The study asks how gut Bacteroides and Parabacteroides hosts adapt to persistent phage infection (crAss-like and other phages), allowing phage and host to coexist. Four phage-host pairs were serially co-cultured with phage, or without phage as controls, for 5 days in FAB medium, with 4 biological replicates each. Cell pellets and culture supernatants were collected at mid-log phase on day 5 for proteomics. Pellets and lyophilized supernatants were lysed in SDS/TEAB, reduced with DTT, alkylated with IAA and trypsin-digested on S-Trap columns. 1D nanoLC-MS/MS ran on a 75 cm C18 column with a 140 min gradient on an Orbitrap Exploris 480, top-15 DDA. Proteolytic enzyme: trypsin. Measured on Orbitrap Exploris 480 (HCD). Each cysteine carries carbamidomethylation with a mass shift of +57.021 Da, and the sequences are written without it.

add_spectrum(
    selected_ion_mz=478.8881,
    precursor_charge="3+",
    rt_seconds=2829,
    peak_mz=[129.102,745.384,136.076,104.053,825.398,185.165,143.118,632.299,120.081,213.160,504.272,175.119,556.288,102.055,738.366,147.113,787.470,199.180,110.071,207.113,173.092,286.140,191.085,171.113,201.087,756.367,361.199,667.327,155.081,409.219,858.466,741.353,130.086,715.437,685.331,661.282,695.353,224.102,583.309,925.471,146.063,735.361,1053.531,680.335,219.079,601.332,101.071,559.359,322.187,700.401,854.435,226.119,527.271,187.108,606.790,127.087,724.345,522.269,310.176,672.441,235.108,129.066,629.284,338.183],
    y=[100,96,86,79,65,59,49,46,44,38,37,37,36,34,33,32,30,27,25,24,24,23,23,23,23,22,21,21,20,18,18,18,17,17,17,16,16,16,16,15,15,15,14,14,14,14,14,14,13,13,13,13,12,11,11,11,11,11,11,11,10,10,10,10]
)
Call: IPMHEM(ox)SAAEFR, probability 80% / IPM(ox)HEMSAAEFR, probability 20%
The peaks do not settle the modification site.
Interpreted peaks under the best match: 175.119 [y1], 322.187 [y2], 226.119 [y3(2+)], 522.269 [y4], 680.335 [y6], 661.282 [y11(2+)], 629.284 [y11-64(2+)], 102.055 [Imm-E], 104.053 [Imm-M], 110.071 [Imm-H], 120.081 [Imm-F]
Probably co-isolated: GLDINLKGK, 2+, precursor 479.29. Ions: 147.113 [y1], 171.113 [b2], 286.140 [b3], 559.359 [y5], 672.441 [y6], 787.470 [y7]